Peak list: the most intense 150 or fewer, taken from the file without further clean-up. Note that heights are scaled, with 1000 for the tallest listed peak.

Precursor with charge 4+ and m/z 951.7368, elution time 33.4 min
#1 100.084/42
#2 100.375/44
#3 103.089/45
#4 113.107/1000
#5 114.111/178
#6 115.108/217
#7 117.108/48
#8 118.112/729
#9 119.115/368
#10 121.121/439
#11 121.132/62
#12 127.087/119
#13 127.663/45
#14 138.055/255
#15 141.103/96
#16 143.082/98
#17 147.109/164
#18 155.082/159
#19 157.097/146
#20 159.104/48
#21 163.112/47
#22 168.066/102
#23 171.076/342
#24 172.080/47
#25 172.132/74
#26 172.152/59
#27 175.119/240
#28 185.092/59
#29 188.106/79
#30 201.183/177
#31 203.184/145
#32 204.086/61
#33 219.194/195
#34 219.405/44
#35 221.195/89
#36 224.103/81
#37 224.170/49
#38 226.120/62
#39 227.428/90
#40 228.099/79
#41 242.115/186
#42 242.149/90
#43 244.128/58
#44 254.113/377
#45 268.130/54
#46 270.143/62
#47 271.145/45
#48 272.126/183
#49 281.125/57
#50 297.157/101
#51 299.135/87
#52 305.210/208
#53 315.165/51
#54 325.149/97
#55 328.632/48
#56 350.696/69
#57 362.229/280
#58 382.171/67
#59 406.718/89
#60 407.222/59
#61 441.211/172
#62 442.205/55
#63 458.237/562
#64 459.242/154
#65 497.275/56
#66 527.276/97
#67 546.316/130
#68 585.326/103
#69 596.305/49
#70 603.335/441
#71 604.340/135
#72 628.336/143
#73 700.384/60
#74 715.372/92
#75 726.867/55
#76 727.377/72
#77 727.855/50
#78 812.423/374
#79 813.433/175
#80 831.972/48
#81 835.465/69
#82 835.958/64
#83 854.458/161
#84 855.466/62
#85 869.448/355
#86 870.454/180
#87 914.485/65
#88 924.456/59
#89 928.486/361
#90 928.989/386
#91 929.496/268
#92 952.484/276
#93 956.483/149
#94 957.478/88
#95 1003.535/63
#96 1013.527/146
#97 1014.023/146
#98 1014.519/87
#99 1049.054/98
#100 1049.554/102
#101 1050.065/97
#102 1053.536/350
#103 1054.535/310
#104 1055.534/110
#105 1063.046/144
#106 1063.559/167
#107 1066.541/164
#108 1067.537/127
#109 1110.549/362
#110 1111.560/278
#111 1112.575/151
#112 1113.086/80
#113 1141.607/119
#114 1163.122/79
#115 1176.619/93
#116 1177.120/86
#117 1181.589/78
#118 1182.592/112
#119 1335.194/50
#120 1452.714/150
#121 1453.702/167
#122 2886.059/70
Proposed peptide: [+304.2054]-GPSGPPGPDGNK[+304.2054]GEP[+15.9949]GVVGAP[+15.9949]GTAGPSGPSGLPGER [70%]
Assigned peaks: y1 175.119; y4 458.237; y6 628.336; y7 715.372; y8 812.423; y8^2+ 406.718; y9 869.448; y10 956.483; y11 1053.536; y11^2+ 527.276; y12 1110.549; y13 1181.589; y16 1452.714; y16^2+ 726.867; b1 362.229; b3 546.316; b4 603.335; b5 700.384; b7 854.458; b9 1066.541; b12^2+ 835.465; b14^2+ 928.486; b16^2+ 1013.527; b17^2+ 1063.046; b20^2+ 1176.619; y4-NH3 441.211; b4-H2O 585.326; GP-CO internal 127.087; P[+15.9949]G-CO internal 143.082; GP internal 155.082; GV internal 157.097; P[+15.9949]G internal 171.076; PS internal 185.092; PSG-H2O internal 224.103; AGP internal 226.120; PSG internal 242.115; P[+15.9949]GT-H2O internal 254.113; P[+15.9949]GV internal 270.143; P[+15.9949]GT internal 272.126; GAP[+15.9949]G internal 299.135; cleaved tag 305.210; reporter ion 113.107; reporter ion 114.111; reporter ion 115.108; reporter ion 117.108; reporter ion 118.112; reporter ion 119.115; reporter ion 121.121; P[+15.9949]G internal isotope 172.080; y8^2+ isotope 407.222; y4 isotope 459.242; b4 isotope 604.340; y8 isotope 813.433; b7 isotope 855.466; y9 isotope 870.454; b14^2+ isotope 928.989; b14^2+ 2nd isotope 929.496; y10 isotope 957.478; b16^2+ isotope 1014.023; b16^2+ 2nd isotope 1014.519; y11 isotope 1054.535; y11 2nd isotope 1055.534; b9 isotope 1067.537; y12 isotope 1111.560; b20^2+ isotope 1177.120; y13 isotope 1182.592

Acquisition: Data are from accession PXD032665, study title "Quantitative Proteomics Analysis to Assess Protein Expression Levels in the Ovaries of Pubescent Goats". Source organism: Capra hircus. Sample conditions: strain: Anhui white goat; material: ovary; itraq mix: prepubertal and pubertal ovaries. Digested with trypsin. Mass spectrometer: Q Exactive HF.